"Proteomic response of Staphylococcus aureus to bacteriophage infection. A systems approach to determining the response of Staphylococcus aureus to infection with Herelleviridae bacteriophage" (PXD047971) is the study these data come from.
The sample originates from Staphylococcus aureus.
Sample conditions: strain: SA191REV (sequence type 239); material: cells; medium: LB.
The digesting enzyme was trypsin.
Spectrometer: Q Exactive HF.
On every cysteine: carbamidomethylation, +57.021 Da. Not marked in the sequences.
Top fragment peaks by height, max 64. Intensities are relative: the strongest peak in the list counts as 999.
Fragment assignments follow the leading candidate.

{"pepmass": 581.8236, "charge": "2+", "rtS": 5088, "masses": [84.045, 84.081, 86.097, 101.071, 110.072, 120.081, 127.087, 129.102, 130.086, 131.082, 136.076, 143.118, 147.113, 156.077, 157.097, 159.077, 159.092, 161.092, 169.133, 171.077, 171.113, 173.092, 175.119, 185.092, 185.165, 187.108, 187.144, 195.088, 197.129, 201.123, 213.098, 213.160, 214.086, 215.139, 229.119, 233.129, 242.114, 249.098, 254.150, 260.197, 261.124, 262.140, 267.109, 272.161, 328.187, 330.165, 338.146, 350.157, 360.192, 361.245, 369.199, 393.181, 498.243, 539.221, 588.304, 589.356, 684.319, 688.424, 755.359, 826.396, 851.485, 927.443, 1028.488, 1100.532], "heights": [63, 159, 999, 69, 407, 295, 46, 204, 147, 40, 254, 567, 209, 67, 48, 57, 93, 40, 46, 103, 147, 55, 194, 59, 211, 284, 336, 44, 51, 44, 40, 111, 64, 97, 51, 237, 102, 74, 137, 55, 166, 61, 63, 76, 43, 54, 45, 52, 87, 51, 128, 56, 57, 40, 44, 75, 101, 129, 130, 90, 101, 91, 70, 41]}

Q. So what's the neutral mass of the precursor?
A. 1161.633 Da. Working: subtract the proton mass 1.00728 from the m/z, then multiply by 2.

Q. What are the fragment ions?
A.
mz,ion
84.081,Imm-K-NH3
86.097,Imm-L/I
129.102,y(1)-H2O
130.086,y(1)-NH3
136.076,Imm-Y
147.113,y(1)
187.108,a(2)
260.197,y(2)
328.187,internal-VLD
330.165,internal-LDT
360.192,internal-VPY
361.245,y(3)
588.304,internal-PYVLD
589.356,y(5)
688.424,y(6)
851.485,y(7)

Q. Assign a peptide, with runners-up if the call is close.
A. DVPYVLDTIK
How sure: 0.99
Runners-up: none
Another precursor seems to contribute: GITITSAATTAAWEGHR (3+), giving b(2) 171.113, y(1) 175.119, b(3) 272.161, y(3) 369.199, y(4) 498.243, y(5) 684.319, y(6) 755.359, y(7) 826.396, y(8) 927.443, y(9) 1028.488